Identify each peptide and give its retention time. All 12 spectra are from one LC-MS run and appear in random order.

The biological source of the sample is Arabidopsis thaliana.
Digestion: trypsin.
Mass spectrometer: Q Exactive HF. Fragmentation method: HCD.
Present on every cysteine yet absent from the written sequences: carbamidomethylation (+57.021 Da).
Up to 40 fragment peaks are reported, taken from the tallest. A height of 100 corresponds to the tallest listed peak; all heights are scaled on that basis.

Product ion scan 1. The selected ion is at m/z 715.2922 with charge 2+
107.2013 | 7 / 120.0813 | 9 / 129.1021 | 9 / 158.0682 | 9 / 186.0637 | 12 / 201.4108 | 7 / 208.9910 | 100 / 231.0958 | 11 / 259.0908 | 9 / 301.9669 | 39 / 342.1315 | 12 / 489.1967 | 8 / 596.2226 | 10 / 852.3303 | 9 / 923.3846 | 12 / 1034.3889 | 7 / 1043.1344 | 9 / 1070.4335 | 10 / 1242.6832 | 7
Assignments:
y4	596.22
y6	852.33
y8	1070.43
b2	259.09
y1-H2O	129.10
b3-H2O	342.13
b4-H2O	489.20
a2	231.10
immonium F	120.08
Candidate: EETFAQQECCK
P(correct): 0.99
Elution time: 34.3 minutes

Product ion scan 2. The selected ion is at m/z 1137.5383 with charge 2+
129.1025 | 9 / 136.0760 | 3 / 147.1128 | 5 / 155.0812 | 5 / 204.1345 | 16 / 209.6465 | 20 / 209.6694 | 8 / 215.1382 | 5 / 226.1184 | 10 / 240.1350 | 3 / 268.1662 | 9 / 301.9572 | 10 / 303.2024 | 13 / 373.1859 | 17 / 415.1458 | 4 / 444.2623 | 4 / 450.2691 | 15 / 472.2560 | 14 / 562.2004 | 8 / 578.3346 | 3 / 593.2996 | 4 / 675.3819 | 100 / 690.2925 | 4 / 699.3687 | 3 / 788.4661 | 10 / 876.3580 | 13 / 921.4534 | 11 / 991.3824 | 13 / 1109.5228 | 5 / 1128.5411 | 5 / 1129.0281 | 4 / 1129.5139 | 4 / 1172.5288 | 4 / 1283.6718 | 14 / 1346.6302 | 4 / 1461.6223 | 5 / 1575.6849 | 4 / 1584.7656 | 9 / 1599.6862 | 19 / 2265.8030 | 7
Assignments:
y1	147.11
y2	204.13
y3	303.20
y4	450.27
y5	578.33
y6	675.38
y7	788.47
y11	1283.67
y14	1584.77
y16(2+)	921.45
b5	562.20
b6	690.29
b8	876.36
b9	991.38
b14	1599.69
y1-H2O	129.10
b4-H2O	415.15
precursor-NH3(2+)	1129.03
int PQ	226.12
int PQF	373.19
int PQFV	472.26
immonium Y	136.08
Candidate: DSTEEKGEDGYFQIPQFVGK
P(correct): 0.90
Elution time: 88.5 minutes

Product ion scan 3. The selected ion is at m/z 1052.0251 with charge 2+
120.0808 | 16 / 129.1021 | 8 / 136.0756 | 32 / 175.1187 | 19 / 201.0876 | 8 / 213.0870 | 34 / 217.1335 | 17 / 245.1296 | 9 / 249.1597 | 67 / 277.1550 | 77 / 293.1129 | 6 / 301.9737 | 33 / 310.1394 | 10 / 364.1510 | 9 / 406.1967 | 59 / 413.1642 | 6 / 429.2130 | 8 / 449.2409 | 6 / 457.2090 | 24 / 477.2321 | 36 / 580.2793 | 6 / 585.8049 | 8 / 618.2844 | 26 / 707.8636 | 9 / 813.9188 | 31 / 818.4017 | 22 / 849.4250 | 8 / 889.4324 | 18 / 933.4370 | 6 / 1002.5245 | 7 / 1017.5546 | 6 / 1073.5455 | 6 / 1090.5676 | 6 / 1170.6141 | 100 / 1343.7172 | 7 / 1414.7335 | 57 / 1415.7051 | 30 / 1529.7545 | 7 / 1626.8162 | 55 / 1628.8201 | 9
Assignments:
y1	175.12
y5	618.28
y7	818.40
y8	889.43
y9	1002.52
y10	1073.55
y11	1170.61
y11(2+)	585.80
y13	1414.73
y13(2+)	707.86
y14	1529.75
y15	1626.82
y15(2+)	813.92
y16(2+)	849.43
b2	277.16
b3	406.20
b4	477.23
b8	933.44
a2	249.16
a4	449.24
int EA	201.09
int PD	213.09
int PF-CO	217.13
int PF	245.13
int YE	293.11
int PDP	310.14
int YEA	364.15
int EAPD	413.16
int PDPF	457.21
immonium F	120.08
immonium Y	136.08
Candidate: LYEAPDPFPALASIAEQDR
P(correct): 0.99
Elution time: 110.7 minutes

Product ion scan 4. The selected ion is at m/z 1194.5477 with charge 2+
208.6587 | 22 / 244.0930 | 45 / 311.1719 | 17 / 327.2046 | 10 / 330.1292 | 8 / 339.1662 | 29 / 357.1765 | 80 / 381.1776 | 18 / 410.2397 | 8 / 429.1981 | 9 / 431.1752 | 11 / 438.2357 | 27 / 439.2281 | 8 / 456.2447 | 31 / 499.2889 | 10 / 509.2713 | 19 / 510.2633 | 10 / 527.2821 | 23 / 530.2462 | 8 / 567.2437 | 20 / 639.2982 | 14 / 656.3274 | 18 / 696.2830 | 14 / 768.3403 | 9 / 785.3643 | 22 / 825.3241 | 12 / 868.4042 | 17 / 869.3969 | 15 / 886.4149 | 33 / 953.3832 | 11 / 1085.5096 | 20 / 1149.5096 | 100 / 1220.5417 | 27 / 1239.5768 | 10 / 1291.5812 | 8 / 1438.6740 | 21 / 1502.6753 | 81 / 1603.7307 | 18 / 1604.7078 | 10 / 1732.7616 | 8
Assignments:
y3	381.18
y5	567.24
y6	696.28
y7	825.32
y8	953.38
y10	1149.51
y11	1220.54
y12	1291.58
y14	1502.68
y15	1603.73
y16	1732.76
b2	244.09
b3	357.18
b4	456.24
b5	527.28
b6	656.33
b7	785.36
b8	886.41
b12	1239.58
y10-CH4SO	1085.51
y14-CH4SO	1438.67
b3-H2O	339.17
b4-H2O	438.24
b5-H2O	509.27
b5-NH3	510.26
b6-NH3	639.30
b7-NH3	768.34
b8-H2O	868.40
b8-NH3	869.40
a5	499.29
int NIV	327.20
int AEE	330.13
int VAEE	429.20
int AEET	431.18
Candidate: ENIVAEETPNAAPVQEEGESM(+15.99)K
P(correct): 0.99
Elution time: 58.2 minutes

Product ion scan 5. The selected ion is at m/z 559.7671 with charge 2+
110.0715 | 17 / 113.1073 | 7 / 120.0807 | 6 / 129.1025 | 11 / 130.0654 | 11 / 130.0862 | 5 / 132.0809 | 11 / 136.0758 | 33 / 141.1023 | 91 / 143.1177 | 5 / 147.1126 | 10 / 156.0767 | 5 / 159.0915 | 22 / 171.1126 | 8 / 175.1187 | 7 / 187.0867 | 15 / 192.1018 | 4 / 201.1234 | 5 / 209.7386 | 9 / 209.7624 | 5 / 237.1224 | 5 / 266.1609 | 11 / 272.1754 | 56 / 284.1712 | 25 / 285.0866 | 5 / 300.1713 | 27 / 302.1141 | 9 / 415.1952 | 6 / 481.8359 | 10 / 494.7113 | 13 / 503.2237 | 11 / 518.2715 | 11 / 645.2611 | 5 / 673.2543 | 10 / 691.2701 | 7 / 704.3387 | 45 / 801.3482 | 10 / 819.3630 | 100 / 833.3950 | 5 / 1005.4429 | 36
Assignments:
y1	147.11
y2	284.17
y4	518.27
y6	704.34
y7	819.36
y8	1005.44
y8(2+)	503.22
b2	300.17
b3	415.20
y1-H2O	129.10
y1-NH3	130.09
y2-H2O	266.16
y7-H2O	801.35
y8-NH3(2+)	494.71
a2	272.18
int WD	302.11
immonium H	110.07
immonium F	120.08
immonium W	159.09
Candidate: IWDGESFHK
P(correct): 0.99
Elution time: 50.9 minutes

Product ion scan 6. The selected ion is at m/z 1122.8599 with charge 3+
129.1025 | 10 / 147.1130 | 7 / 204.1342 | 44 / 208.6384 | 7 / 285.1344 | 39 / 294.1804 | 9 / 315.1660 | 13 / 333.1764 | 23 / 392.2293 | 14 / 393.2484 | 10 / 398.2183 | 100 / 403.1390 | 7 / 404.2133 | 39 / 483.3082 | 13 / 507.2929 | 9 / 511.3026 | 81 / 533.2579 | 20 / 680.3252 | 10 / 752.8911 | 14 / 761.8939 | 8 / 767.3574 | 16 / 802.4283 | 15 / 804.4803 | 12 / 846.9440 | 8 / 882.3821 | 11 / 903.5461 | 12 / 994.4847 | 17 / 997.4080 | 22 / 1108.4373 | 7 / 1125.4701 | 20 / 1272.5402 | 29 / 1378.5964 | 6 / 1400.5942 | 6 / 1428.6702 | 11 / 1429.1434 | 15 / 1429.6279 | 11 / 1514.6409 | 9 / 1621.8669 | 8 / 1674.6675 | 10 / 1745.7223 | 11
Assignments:
y1	147.11
y2	204.13
y3	333.18
y4	404.21
y5	533.26
y6	680.33
y7	767.36
y8	882.38
y9	997.41
y10	1125.47
y11	1272.54
y12	1400.59
y13	1514.64
y14	1674.67
b2	285.13
b3	398.22
b4	511.30
b7	804.48
b8	903.55
b14(2+)	761.89
b15	1621.87
b16(2+)	846.94
y1-H2O	129.10
y3-H2O	315.17
y10-NH3	1108.44
b14-H2O(2+)	752.89
b15-H2O(2+)	802.43
a4	483.31
int PPV	294.18
int PPVV	393.25
int CNQ	403.14
int PPVVN	507.29
Candidate: FHLIPPVVNSTSETVACNQFQDDSFEAEGK
P(correct): 0.99
Elution time: 91.8 minutes

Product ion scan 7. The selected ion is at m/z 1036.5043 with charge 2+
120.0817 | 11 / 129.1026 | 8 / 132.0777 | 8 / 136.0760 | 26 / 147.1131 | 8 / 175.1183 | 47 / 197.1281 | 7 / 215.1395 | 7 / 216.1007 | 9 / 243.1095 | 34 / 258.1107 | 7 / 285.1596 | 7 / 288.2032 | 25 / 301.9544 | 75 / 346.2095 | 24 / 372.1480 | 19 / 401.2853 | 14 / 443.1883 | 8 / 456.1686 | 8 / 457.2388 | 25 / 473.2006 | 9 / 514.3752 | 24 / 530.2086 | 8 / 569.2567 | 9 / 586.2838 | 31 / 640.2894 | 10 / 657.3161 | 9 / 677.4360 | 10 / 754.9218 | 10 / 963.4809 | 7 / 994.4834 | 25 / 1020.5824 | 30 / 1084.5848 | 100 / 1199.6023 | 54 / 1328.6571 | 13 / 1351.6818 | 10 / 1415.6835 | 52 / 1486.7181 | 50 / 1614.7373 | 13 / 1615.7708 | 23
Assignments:
y1	175.12
y2	288.20
y3	401.29
y4	514.38
y5	677.44
y8	1084.58
y9	1199.60
y10	1328.66
y11	1415.68
y12	1486.72
y13	1615.77
b2	215.14
b4	457.24
b5	586.28
b6	657.32
y8-CH4SO	1020.58
y11-CH4SO	1351.68
b2-H2O	197.13
b5-NH3	569.26
b6-NH3	640.29
int NQ	243.11
int QE	258.11
int NQE	372.15
int NQEA	443.19
int TNQE	473.20
immonium Y	136.08
Candidate: LTNQEASEDPM(+15.99)YYLLLR
P(correct): 0.99
Elution time: 91.5 minutes

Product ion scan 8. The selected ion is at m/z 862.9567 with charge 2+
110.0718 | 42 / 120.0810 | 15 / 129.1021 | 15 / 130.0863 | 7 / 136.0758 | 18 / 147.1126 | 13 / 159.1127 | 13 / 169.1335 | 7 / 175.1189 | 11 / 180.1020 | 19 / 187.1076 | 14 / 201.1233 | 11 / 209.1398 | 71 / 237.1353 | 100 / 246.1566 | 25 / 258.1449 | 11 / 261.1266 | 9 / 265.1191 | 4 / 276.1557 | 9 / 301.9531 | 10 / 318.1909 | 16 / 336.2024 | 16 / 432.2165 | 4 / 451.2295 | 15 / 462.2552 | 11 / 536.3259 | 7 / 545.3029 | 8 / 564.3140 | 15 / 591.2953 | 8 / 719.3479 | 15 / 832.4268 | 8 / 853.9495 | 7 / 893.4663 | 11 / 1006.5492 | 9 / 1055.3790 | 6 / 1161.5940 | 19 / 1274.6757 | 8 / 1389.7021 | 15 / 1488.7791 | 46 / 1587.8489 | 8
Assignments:
y1	147.11
y2	276.16
y4	462.26
y5	591.30
y6	719.35
y7	832.43
y10	1161.59
y11	1274.68
y12	1389.70
y13	1488.78
y14	1587.85
b2	237.14
b3	336.20
b4	451.23
b5	564.31
b8	893.47
b9	1006.55
y1-H2O	129.10
y1-NH3	130.09
y2-H2O	258.14
b3-H2O	318.19
a2	209.14
precursor-H2O(2+)	853.95
int SV-CO	159.11
int SV	187.11
int LS	201.12
immonium H	110.07
Candidate: HVVDLSELIQESVEK
P(correct): 0.99
Elution time: 99.0 minutes

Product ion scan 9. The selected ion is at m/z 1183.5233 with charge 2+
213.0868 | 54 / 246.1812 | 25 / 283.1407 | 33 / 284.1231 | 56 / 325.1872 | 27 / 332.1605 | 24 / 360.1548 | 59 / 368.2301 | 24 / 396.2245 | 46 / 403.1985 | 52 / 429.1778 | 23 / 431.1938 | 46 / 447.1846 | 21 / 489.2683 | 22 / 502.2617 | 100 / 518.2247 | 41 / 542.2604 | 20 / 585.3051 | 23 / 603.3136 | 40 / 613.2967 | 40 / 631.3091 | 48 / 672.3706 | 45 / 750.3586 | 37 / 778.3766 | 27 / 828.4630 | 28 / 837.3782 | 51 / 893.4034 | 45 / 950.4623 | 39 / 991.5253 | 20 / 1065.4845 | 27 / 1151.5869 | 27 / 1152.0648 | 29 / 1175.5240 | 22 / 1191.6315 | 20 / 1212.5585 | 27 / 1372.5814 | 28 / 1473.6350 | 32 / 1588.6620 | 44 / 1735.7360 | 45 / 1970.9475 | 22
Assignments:
y2	246.18
y4	489.27
y7	837.38
y8	950.46
y9	1065.48
y10	1212.56
y11	1372.58
y12	1473.64
y13	1588.66
y14	1735.74
b3	284.12
b4	431.19
b5	518.22
b6	631.31
b7	778.38
b8	893.40
b6-H2O	613.30
a4	403.20
a6	603.31
int PD	213.09
int PDF	360.15
int PDFS	447.18
Candidate: APDFSLFDTCFDLSNM(+15.99)NEVK
P(correct): 0.99
Elution time: 108.1 minutes

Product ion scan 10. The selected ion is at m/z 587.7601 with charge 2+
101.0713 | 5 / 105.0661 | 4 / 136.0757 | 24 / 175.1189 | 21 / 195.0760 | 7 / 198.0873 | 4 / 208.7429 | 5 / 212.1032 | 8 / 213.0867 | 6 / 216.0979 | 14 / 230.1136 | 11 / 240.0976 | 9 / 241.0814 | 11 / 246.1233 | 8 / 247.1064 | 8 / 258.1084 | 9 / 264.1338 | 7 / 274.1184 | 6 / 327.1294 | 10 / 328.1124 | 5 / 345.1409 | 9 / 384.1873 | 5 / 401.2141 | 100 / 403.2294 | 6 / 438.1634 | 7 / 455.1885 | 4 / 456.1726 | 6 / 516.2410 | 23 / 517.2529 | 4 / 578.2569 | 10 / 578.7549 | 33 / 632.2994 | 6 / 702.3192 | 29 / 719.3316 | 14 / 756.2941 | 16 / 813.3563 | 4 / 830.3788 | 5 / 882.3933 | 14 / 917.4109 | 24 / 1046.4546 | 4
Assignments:
y1	175.12
y3	401.21
y4	516.24
y5	702.32
y6	830.38
y7	917.41
y8	1046.45
b2	258.11
b3	345.14
y3-NH3	384.19
y6-NH3	813.36
b2-H2O	240.10
b2-NH3	241.08
b3-H2O	327.13
b3-NH3	328.11
b4-H2O	455.19
b4-NH3	456.17
b6-H2O	756.29
a1	101.07
a2	230.11
precursor-H2O(2+)	578.75
int SQ-H2O	198.09
int DP	213.09
int SQ	216.10
Candidate: QESQWDPER
P(correct): 0.99
Elution time: 43.3 minutes

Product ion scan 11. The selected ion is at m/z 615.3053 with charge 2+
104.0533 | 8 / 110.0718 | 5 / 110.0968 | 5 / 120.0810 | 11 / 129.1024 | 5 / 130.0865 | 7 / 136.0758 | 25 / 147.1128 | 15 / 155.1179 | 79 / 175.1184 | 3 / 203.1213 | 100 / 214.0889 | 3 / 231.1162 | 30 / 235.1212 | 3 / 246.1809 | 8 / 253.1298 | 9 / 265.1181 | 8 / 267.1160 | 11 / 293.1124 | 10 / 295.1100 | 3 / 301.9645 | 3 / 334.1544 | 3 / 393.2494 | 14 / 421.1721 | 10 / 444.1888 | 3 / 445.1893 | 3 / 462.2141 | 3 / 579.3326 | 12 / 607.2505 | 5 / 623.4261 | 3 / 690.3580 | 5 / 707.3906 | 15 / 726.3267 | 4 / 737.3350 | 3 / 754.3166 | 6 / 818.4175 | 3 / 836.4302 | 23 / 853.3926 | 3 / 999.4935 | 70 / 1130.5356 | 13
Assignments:
y1	147.11
y2	246.18
y3	393.25
y4	579.33
y5	707.39
y6	836.43
y7	999.49
y8	1130.54
b2	231.12
y1-H2O	129.10
y1-NH3	130.09
y5-NH3	690.36
y6-H2O	818.42
a2	203.12
int YE-CO	265.12
int MY-CO	267.12
int YE	293.11
int MY	295.11
int WF	334.15
int YEQ	421.17
int EQW	444.19
int QWF	462.21
int YEQW	607.25
immonium M	104.05
immonium F	120.08
immonium Y	136.08
Candidate: VMYEQWFVK
P(correct): 0.99
Elution time: 86.9 minutes

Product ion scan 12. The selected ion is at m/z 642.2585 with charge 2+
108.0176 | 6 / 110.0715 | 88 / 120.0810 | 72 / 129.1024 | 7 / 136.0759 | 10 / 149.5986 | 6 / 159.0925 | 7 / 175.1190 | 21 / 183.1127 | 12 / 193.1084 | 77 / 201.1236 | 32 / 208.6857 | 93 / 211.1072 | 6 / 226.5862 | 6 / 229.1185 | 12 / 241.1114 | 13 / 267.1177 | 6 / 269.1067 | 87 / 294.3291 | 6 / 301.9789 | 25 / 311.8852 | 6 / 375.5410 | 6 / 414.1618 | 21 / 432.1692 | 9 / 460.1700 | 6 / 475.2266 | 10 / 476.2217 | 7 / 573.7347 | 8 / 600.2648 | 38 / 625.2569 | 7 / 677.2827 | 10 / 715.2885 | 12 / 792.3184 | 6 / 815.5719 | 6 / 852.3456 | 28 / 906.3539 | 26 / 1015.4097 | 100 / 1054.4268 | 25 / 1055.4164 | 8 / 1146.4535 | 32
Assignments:
y1	175.12
y4	600.26
y5	715.29
y6	852.35
y7	1015.41
y8	1146.45
y8(2+)	573.73
b2	269.11
b3	432.17
b3-H2O	414.16
a2	241.11
immonium H	110.07
immonium Y	136.08
Candidate: HMYHDMYMR
P(correct): 0.99
Elution time: 39.2 minutes